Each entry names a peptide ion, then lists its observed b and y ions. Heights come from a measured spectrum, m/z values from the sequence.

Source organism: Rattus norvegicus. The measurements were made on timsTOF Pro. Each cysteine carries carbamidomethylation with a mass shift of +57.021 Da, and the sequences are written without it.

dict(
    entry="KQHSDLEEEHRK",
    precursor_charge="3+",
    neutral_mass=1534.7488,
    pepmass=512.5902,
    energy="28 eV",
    msms=[
    (220.640, 86, "y3^2"),
    (394.220, 44, "b3"),
    (419.706, 91, "b7^2"),
    (440.273, 9, "y3"),
    (470.746, 72, "y7^2"),
    (548.749, 100, "b9^2"),
    (569.315, 64, "y4"),
    (571.775, 76, "y9^2"),
    (596.279, 77, "b5"),
    (640.305, 71, "y10^2"),
    (695.329, 81, "b11^2"),
    (698.358, 59, "y5"),
    (704.334, 54, "y11^2"),
    (709.363, 79, "b6"),
    (838.405, 8, "b7"),
    (967.448, 48, "b8"),
    (1055.512, 10, "y8"),
    (1142.544, 50, "y9")
]
)

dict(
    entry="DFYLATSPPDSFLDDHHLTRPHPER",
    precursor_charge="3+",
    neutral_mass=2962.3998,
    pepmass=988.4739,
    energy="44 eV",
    msms=[
    (426.166, 43, "b3"),
    (539.250, 67, "b4"),
    (610.287, 61, "b5"),
    (711.335, 51, "b6"),
    (1035.001, 100, "y17^2"),
    (1083.527, 31, "y18^2"),
    (1127.043, 53, "y19^2"),
    (1177.567, 97, "y20^2"),
    (1213.086, 66, "y21^2"),
    (1213.574, 45, "b21^2"),
    (1269.628, 60, "y22^2")
]
)

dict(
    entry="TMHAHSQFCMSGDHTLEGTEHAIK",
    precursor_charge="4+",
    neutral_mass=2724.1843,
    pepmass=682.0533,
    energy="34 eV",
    msms=[
    (331.234, 57, "y3"),
    (397.174, 82, "b7^2"),
    (441.191, 46, "b4"),
    (442.727, 80, "y8^2"),
    (468.293, 41, "y4"),
    (470.708, 60, "b8^2"),
    (550.724, 34, "b9^2"),
    (578.250, 41, "b5"),
    (747.863, 95, "y14^2"),
    (755.405, 85, "y7"),
    (793.341, 74, "b7"),
    (813.383, 82, "y15^2"),
    (884.447, 60, "y8"),
    (893.398, 100, "y16^2"),
    (940.409, 30, "b8"),
    (966.933, 53, "y17^2"),
    (985.901, 49, "b17^2"),
    (997.531, 8, "y9"),
    (1098.579, 44, "y10"),
    (1318.513, 39, "b11")
]
)

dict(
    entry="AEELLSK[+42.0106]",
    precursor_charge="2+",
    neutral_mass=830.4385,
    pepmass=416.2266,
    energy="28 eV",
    msms=[
    (276.155, 100, "y2"),
    (330.130, 46, "b3"),
    (389.239, 40, "y3"),
    (502.324, 84, "y4"),
    (631.366, 76, "y5"),
    (643.330, 24, "b6"),
    (760.409, 61, "y6")
]
)

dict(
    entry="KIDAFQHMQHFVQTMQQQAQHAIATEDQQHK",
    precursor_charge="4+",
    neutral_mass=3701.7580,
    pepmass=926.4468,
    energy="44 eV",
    msms=[
    (357.213, 72, "b3"),
    (412.230, 40, "y3"),
    (540.289, 47, "y4"),
    (575.319, 47, "b5"),
    (655.316, 43, "y5"),
    (692.335, 100, "b11^2"),
    (703.345, 29, "y12^2"),
    (703.377, 38, "b6"),
    (738.863, 35, "y13^2"),
    (784.358, 32, "y6"),
    (802.892, 72, "y14^2"),
    (805.898, 46, "b13^2"),
    (840.436, 42, "b7"),
    (885.406, 41, "y7"),
    (930.951, 61, "y16^2"),
    (956.443, 23, "y8"),
    (1046.995, 54, "y18^2"),
    (1069.527, 7, "y9"),
    (1111.024, 39, "y19^2"),
    (1140.564, 32, "y10"),
    (1160.559, 47, "y20^2"),
    (1234.093, 60, "y21^2"),
    (1277.623, 12, "y11")
]
)

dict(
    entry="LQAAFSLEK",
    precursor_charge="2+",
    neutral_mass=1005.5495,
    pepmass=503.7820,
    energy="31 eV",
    msms=[
    (276.155, 37, "y2"),
    (389.239, 57, "y3"),
    (476.271, 100, "y4"),
    (623.340, 23, "y5"),
    (694.377, 14, "y6"),
    (765.414, 14, "y7"),
    (893.473, 44, "y8")
]
)

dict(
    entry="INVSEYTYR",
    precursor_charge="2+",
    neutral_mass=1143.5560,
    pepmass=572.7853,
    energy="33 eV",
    msms=[
    (228.134, 81, "b2"),
    (439.230, 10, "y3"),
    (602.293, 21, "y4"),
    (731.336, 45, "y5"),
    (818.368, 100, "y6"),
    (917.436, 34, "y7"),
    (1031.479, 48, "y8")
]
)

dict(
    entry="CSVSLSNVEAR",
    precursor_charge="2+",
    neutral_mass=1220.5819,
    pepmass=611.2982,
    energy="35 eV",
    msms=[
    (248.070, 52, "b2"),
    (347.138, 75, "b3"),
    (375.199, 62, "y3"),
    (434.170, 42, "b4"),
    (588.310, 75, "y5"),
    (675.342, 100, "y6"),
    (788.426, 68, "y7"),
    (847.398, 27, "b8"),
    (875.458, 62, "y8"),
    (974.527, 47, "y9"),
    (1061.559, 57, "y10")
]
)

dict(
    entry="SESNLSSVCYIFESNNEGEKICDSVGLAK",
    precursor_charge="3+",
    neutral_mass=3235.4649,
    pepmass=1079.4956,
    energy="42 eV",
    msms=[
    (418.157, 80, "b4"),
    (531.241, 100, "b5"),
    (610.321, 90, "y11^2"),
    (618.273, 57, "b6"),
    (705.305, 22, "b7"),
    (760.375, 82, "y14^2"),
    (849.413, 29, "y8"),
    (962.498, 57, "y9"),
    (998.968, 61, "y18^2"),
    (1127.467, 61, "b10"),
    (1217.057, 39, "y21^2"),
    (1219.635, 43, "y11"),
    (1310.107, 86, "y23^2"),
    (1353.623, 46, "y24^2"),
    (1410.165, 66, "y25^2")
]
)

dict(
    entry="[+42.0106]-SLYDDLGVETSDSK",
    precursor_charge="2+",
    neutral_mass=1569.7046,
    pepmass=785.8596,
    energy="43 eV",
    msms=[
    (406.197, 19, "b3"),
    (436.204, 44, "y4"),
    (521.224, 36, "b4"),
    (537.251, 18, "y5"),
    (636.251, 31, "b5"),
    (666.294, 37, "y6"),
    (749.335, 31, "b6"),
    (765.362, 9, "y7"),
    (806.357, 41, "b7"),
    (822.384, 100, "y8"),
    (935.468, 30, "y9"),
    (1050.495, 32, "y10"),
    (1165.522, 20, "y11"),
    (1328.585, 15, "y12"),
    (1441.669, 28, "y13")
]
)

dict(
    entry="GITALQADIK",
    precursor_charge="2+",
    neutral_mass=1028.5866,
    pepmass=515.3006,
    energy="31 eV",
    msms=[
    (260.197, 64, "y2"),
    (272.160, 52, "b3"),
    (343.198, 43, "b4"),
    (446.261, 100, "y4"),
    (574.320, 75, "y5"),
    (655.377, 25, "b7"),
    (687.404, 45, "y6"),
    (758.441, 63, "y7"),
    (770.404, 43, "b8"),
    (859.488, 75, "y8"),
    (883.488, 17, "b9")
]
)

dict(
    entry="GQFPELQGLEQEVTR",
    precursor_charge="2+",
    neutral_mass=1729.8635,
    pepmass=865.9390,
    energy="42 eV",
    msms=[
    (632.336, 100, "y5"),
    (672.335, 36, "b6"),
    (761.379, 97, "y6"),
    (800.394, 66, "b7"),
    (874.463, 77, "y7"),
    (931.484, 77, "y8"),
    (1172.627, 84, "y10"),
    (1398.722, 38, "y12")
]
)

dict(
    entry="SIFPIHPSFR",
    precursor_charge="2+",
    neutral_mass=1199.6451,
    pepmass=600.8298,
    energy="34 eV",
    msms=[
    (201.123, 65, "b2"),
    (348.192, 61, "b3"),
    (445.245, 57, "b4"),
    (506.272, 99, "y4"),
    (643.331, 72, "y5"),
    (695.388, 52, "b6"),
    (756.415, 39, "y6"),
    (853.468, 100, "y7"),
    (879.472, 24, "b8"),
    (1000.536, 46, "y8")
]
)